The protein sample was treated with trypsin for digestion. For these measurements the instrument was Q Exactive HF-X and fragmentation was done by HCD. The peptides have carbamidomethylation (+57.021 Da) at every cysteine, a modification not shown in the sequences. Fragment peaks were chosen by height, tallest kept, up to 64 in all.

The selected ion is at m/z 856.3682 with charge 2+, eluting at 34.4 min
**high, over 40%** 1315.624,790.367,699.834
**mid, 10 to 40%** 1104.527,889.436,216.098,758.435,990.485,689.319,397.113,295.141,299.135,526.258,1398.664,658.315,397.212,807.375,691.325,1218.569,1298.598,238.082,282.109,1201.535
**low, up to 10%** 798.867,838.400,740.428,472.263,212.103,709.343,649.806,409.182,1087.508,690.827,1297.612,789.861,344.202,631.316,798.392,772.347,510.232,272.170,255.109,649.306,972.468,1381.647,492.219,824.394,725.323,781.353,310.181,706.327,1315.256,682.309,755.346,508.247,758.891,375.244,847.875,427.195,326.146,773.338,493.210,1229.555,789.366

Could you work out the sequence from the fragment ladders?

Precursor: m/z 856.3682; charge: 2+; neutral mass: 1710.722 Da.

Take water plus a proton (19.018) as the start and read the y series from the C-terminus:
y2 310.181: +291.163 = tentatively K + Y, order unknown
y3 397.212: +87.031 = S
y4 526.258: +129.046 = E
y5 689.319: +163.061 = Y
y6 790.367: +101.048 = T
y7 889.436: +99.069 = V
y8 990.485: +101.049 = T
y9 1104.527: +114.042 = N
y10 1218.569: +114.042 = N
y11 1315.624: +97.055 = P
Delta mass, final y ion to intact peptide (MH+): 396.11 = an unread stretch

b series, N-terminal end first, starting from the mass of a proton (1.007):
b2 216.098: +215.091 = tentatively N + T, or Q + S, order unknown
b3 397.113: +181.015 = T(+79.97)

Putting the steps together: <215.091>T[Phospho]PNNTVTYES<291.163>. This is not a full sequence.

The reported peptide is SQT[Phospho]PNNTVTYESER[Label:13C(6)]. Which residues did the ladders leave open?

Gap 215.091 -> SQ (215.091)
Gap 291.163 -> ER[Label:13C(6)] (291.164)
The peptide's calculated mass is 1710.719 Da.

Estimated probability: 99%
Marked peaks: 212.103 PN internal, 216.098 b2, 299.135 b3-H3PO4, 310.181 y2, 326.146 PNN internal, 397.113 b3, 397.212 y3, 427.195 PNNT internal, 508.247 y4-H2O, 510.232 b5-H3PO4, 526.258 y4, 649.306 y11-H2O 2+, 649.806 y11-NH3 2+, 658.315 y11 2+, 689.319 y5, 699.834 y12-H3PO4 2+, 725.323 b7-H3PO4, 773.338 y6-NH3, 790.367 y6, 807.375 p-H3PO4 2+, 824.394 b8-H3PO4, 889.436 y7, 972.468 y8-H2O, 990.485 y8, 1087.508 y9-NH3, 1104.527 y9, 1201.535 y10-NH3, 1218.569 y10, 1297.612 y11-H2O, 1298.598 y11-NH3, 1315.624 y11, 1398.664 y12-H3PO4